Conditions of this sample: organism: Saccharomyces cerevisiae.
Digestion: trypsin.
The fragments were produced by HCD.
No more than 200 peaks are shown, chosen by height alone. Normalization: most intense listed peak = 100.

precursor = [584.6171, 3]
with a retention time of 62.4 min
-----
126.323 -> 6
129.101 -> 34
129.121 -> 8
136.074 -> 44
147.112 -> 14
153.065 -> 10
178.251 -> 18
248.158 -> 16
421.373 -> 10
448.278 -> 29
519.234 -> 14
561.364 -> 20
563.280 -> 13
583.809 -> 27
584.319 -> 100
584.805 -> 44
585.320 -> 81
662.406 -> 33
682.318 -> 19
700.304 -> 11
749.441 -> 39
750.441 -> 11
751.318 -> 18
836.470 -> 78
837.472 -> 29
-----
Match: SKDSTYSM(+15.99)SSTLSLTK
How sure: almost certain, 99%
Mods: oxidation on M8
Molecular formula: C72H122N18O30S
Calculated monoisotopic mass: 1750.8295 Da
Error: -0.0 ppm
Bond coverage: 8 of 15
Termini: one end was not made by the enzyme
Peak labels: 129.101 -> y1-H2O; 136.074 -> immonium Y; 147.112 -> y1; 248.158 -> y2; 448.278 -> y4; 519.234 -> b5; 561.364 -> y5; 563.280 -> precursor-CH4SO+++; 662.406 -> y6; 749.441 -> y7; 750.441 -> y7 13C; 751.318 -> b7-H2O; 836.470 -> y8; 837.472 -> y8 13C